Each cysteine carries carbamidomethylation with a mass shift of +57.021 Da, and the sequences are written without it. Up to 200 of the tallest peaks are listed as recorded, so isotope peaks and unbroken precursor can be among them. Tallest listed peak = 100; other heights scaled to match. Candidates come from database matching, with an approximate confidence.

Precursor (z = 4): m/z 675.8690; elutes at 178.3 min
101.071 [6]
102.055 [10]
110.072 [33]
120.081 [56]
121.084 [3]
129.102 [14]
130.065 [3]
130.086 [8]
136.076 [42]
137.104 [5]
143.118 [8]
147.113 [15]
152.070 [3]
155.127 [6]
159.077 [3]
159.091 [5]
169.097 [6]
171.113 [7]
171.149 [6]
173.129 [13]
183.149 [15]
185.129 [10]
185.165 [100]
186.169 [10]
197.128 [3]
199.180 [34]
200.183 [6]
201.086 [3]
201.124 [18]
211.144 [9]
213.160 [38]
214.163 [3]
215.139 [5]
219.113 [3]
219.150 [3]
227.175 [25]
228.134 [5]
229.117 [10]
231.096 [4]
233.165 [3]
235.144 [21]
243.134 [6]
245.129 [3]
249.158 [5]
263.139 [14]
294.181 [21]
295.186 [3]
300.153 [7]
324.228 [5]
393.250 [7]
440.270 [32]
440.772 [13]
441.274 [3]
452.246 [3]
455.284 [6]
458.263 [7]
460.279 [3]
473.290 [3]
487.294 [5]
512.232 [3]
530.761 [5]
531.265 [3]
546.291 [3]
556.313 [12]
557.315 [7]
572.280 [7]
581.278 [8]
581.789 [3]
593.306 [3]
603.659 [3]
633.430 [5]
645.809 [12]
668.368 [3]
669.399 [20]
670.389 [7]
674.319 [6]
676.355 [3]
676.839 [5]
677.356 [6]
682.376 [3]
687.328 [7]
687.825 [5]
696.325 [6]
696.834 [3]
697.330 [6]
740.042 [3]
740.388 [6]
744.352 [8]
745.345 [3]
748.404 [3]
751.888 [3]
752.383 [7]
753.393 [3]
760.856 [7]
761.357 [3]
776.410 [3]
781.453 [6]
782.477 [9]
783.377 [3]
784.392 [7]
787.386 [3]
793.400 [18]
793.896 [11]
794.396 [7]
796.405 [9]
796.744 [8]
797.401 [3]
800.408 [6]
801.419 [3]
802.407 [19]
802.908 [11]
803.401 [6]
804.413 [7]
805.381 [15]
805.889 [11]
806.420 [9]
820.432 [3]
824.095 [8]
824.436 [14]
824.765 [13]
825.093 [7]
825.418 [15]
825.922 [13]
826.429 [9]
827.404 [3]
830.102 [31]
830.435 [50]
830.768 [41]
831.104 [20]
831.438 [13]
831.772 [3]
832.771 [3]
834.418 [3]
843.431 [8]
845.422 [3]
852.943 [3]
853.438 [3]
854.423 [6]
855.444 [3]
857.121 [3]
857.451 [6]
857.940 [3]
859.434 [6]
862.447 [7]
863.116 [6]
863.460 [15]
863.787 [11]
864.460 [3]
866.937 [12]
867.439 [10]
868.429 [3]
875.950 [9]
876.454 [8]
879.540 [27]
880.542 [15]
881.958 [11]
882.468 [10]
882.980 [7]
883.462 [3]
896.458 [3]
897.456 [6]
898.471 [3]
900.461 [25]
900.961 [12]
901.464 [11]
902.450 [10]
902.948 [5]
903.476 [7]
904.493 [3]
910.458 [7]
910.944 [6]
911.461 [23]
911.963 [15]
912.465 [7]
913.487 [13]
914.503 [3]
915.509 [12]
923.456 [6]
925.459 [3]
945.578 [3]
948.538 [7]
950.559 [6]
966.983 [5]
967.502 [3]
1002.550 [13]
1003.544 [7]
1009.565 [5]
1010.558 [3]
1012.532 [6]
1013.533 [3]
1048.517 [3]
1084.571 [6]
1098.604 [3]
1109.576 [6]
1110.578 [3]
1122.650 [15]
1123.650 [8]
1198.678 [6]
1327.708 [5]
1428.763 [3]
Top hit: IVTGLGHDASIAHTETFAPILYVFK
How sure: high
Monoisotopic mass: 2699.4323 Da
Error: +5.4 ppm
Explained intensity: 58%
Bonds covered: 16 of 24
Order taken from the database: G4-I11, A12-H13
Annotated peaks: imm E at 102.055, imm H at 110.072, imm F at 120.081, imm F 13C at 121.084, y1-H2O at 129.102, y1-NH3 at 130.086, imm Y at 136.076, internal GL-CO at 143.118, y1 at 147.113, internal TG at 159.077, internal AP at 169.097, internal GL at 171.113, internal VT-CO at 173.129, internal PI-CO at 183.149, internal IA at 185.129, a2 at 185.165, a2 13C at 186.169, y3++ at 197.128, internal IL-CO at 199.180, internal IL-CO 13C at 200.183, internal VT at 201.124, internal PI at 211.144, b2 at 213.160, b2 13C at 214.163, internal FA at 219.113, internal IL at 227.175, internal GLG at 228.134, internal TE at 231.096, internal YV-CO at 235.144, internal YV at 263.139, y2 at 294.181, y2 13C at 295.186, internal PIL at 324.228, y3 at 393.250, y7++ at 440.270, y7++ 13C at 440.772, y7++ 13C2 at 441.274, internal PILY at 487.294, y14+++ at 546.291, y4 at 556.313, y4 13C at 557.315, y5 at 669.399, b15++ at 751.888, y6 at 782.477, b16-H2O++ at 793.400, b16-H2O++ 13C at 793.896, b16-H2O++ 13C2 at 794.396, y22+++ at 796.405, y22+++ 13C at 796.744, b16++ at 802.407, b16++ 13C at 802.908, y23+++ at 830.102, y23+++ 13C at 830.435, y23+++ 13C2 at 830.768, y23+++ 13C3 at 831.104, y24+++ at 863.116, b17-H2O++ at 866.937, b17-H2O++ 13C at 867.439, b17++ at 875.950, b17++ 13C at 876.454, y7 at 879.540, y7 13C at 880.542, b18-H2O++ at 902.450, b18-H2O++ 13C at 902.948, b18++ at 911.461, b18++ 13C at 911.963, b18++ 13C2 at 912.465, y8 at 950.559, y10 at 1198.678, y11 at 1327.708, y12 at 1428.763

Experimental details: The sample was obtained from Homo sapiens. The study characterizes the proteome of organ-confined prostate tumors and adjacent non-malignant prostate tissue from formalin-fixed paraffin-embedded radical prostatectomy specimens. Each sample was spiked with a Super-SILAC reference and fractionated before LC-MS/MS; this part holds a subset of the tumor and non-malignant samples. Conditions of this sample: material: prostate tissue (FFPE radical prostatectomy); extract: whole cell protein extract, SAX fractionated; method: Super-SILAC spike-in reference, Q Exactive. MS/MS fragmentation: HCD.